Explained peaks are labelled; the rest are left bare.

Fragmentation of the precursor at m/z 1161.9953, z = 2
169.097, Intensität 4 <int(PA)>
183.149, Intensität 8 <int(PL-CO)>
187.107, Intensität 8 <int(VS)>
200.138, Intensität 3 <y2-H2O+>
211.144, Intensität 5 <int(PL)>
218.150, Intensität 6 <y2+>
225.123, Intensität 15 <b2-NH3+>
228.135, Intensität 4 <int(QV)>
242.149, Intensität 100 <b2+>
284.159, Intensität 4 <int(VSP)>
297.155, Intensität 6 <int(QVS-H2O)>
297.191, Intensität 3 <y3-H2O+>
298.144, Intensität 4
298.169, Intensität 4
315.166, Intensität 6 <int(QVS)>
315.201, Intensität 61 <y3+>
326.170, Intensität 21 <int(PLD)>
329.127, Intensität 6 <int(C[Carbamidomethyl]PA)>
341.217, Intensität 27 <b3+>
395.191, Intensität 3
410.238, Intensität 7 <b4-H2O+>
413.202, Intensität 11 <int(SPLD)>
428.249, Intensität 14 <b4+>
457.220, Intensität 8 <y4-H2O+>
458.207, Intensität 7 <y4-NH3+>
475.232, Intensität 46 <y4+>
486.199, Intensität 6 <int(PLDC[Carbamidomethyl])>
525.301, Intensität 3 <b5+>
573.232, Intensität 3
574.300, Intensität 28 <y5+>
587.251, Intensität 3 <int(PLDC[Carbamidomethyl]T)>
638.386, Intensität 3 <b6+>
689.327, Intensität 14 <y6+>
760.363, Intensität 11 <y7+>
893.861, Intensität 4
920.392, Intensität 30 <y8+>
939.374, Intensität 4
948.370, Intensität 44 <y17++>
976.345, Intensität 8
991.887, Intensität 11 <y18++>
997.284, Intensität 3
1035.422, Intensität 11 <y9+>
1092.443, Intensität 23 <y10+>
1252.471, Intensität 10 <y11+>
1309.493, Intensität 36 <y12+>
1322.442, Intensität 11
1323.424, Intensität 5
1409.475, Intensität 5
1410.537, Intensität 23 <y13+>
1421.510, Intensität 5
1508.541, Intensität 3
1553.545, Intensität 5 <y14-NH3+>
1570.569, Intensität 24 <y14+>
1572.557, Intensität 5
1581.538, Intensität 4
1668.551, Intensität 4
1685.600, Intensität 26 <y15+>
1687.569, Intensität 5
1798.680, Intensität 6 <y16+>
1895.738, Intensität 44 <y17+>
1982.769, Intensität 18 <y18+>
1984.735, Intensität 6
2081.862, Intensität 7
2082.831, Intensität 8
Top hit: IQVSPLDC[Carbamidomethyl]TGC[Carbamidomethyl]GN[Deamidated]C[Carbamidomethyl]ADVC[Carbamidomethyl]PAK
Match probability: 0.99
Elemental formula: C92H151N27O35S4 | Calculated monoisotopic mass: 2321.9749 Da | Share of listed intensity explained: 88% | Measured neutral mass: 2321.976 Da

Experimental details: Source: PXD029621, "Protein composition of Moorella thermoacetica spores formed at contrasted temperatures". The sample is from Moorella thermoacetica ATCC 39073. Sample conditions: strain: ATCC 39073; material: spores; treatment: sporulation at 55 °C; medium: meat liver agar; extract: total spore protein extract. Proteins were subjected to digestion with trypsin. The instrument was Exactive Plus, and the fragmentation method was HCD.